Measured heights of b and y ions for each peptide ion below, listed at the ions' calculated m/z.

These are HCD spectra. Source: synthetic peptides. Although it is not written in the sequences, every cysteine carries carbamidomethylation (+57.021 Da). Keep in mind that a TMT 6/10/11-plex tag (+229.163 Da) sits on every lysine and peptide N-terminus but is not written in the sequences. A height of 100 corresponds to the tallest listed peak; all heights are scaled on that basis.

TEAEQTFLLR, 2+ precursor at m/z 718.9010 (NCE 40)
175.119 100 y1
288.203 13 y2
331.218 5 b1
401.287 7 y3
460.260 8 b2
531.298 7 b3
548.355 3 y4
649.403 2 y5
660.340 11 b4
777.462 3 y6
788.399 9 b5
889.446 9 b6
977.541 5 y8
1036.515 20 b7
1106.584 2 y9
1149.599 5 b8

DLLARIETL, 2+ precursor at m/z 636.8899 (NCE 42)
132.102 19 y1
233.150 26 y2
345.197 71 b1
399.755 47 b5 2+
456.297 8 b6 2+
458.281 65 b2
520.819 27 b7 2+
571.365 100 b3
631.377 6 y5
642.402 45 b4
702.414 13 y6
798.503 2 b5
815.499 27 y7
928.583 51 y8

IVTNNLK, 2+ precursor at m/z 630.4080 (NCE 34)
343.254 100 b1
376.276 48 y1
442.323 58 b2
489.360 18 y2
543.370 20 b3
603.403 17 y3
657.413 14 b4
717.446 22 y4
771.456 19 b5
818.493 52 y5
884.540 15 b6
917.562 60 y6

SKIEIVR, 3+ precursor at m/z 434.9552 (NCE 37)
175.119 68 y1
274.187 5 y2
317.202 5 b1
337.734 11 b2 2+
387.271 13 y3
394.276 12 b3 2+
458.797 100 b4 2+
493.832 6 y6 2+
515.339 39 b5 2+
516.314 6 y4
564.873 16 b6 2+
629.398 7 y5
916.587 5 b4

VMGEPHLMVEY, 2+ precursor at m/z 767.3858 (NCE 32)
311.124 1 y2
329.239 2 b1
410.192 2 y3
440.731 100 b6 2+
460.279 2 b2
497.273 63 b7 2+
517.301 3 b3
562.793 35 b8 2+
612.328 15 b9 2+
646.343 37 b4
676.849 12 b10 2+
743.396 15 b5
880.455 14 b6
888.428 3 y7
993.539 4 b7
1124.579 2 b8

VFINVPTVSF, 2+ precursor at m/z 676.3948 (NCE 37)
166.086 11 y1
253.118 13 y2
329.239 9 b1
476.307 21 b2
550.287 4 y5
589.391 22 b3
703.434 100 b4
802.502 57 b5
1000.603 6 b7

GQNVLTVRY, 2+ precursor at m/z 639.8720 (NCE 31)
529.293 40 b3
549.335 100 b8 2+
628.362 80 b4
741.446 80 b5
842.493 60 b6
941.562 20 b7

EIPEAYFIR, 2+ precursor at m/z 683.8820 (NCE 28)
175.119 61 y1
288.203 7 y2
359.213 85 b1
435.271 3 y3
472.297 71 b2
569.350 4 b3
598.335 4 y4
669.372 38 y5
698.392 34 b4
769.429 49 b5
798.414 4 y6
895.467 100 y7
932.493 49 b6
1008.551 42 y8
1079.561 41 b7
1192.645 17 b8

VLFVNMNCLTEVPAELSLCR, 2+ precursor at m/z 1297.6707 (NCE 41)
175.119 19 y1
329.239 100 b1
335.150 7 y2
442.323 91 b2
448.234 6 y3
535.266 6 y4
589.391 71 b3
648.350 21 y5
688.460 26 b4
777.392 3 y6
802.502 26 b5
933.543 4 b6
945.482 29 y8
1044.551 10 y9
1047.586 8 b7
1173.593 4 y10
1274.641 4 y11

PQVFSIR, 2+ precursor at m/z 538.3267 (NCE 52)
175.119 100 y1
288.203 13 y2
327.223 3 b1
375.235 8 y3
455.282 95 b2
522.303 7 y4
554.350 37 b3
621.372 3 y5
701.418 10 b4
749.430 2 y6
788.450 2 b5